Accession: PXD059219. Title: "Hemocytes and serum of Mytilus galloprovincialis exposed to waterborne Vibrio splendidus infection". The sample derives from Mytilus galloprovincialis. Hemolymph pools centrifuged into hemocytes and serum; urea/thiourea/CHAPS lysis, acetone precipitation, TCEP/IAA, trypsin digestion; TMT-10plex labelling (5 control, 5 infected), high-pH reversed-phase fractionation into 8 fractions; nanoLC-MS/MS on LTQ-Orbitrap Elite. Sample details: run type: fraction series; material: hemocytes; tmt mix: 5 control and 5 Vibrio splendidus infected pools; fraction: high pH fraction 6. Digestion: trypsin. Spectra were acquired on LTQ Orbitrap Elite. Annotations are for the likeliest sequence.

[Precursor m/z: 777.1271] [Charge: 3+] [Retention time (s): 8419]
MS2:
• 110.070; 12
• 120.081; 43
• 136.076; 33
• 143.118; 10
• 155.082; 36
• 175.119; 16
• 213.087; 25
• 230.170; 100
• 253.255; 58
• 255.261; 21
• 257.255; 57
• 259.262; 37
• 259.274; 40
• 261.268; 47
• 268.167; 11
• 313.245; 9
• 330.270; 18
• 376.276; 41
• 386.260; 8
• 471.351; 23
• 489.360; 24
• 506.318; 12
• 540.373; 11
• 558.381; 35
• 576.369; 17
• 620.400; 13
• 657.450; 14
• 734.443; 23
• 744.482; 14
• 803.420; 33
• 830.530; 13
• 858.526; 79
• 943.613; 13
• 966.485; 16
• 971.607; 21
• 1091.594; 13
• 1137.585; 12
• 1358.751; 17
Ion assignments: [(376.276, "y1"), (489.360, "y2"), (620.400, "y3"), (734.443, "y4"), (1091.594, "y7"), (1358.751, "y10"), (471.351, "b2"), (558.381, "b3"), (657.450, "b4"), (744.482, "b5"), (858.526, "b6"), (971.607, "b7"), (540.373, "b3-H2O"), (330.270, "a1"), (830.530, "a6"), (943.613, "a7"), (268.167, "int IPG"), (230.170, "intact tag")]
Shortlist:
- K[TMT6plex]LSVSNIPGIEEVNMIK[TMT6plex] (prob. 0.98)
Modifications: a TMT 6/10/11-plex tag on K1 and a TMT 6/10/11-plex tag on K17; Chemical formula: C98[13C]8H183N23[15N]2O30S; Calculated monoisotopic mass: 2328.3492 Da; Precursor error: +4.4 ppm; Intensity explained: 47%; Bonds covered: 11 of 16; Residues whose order the peaks leave open: K1-L2, P8-I10, E11-V13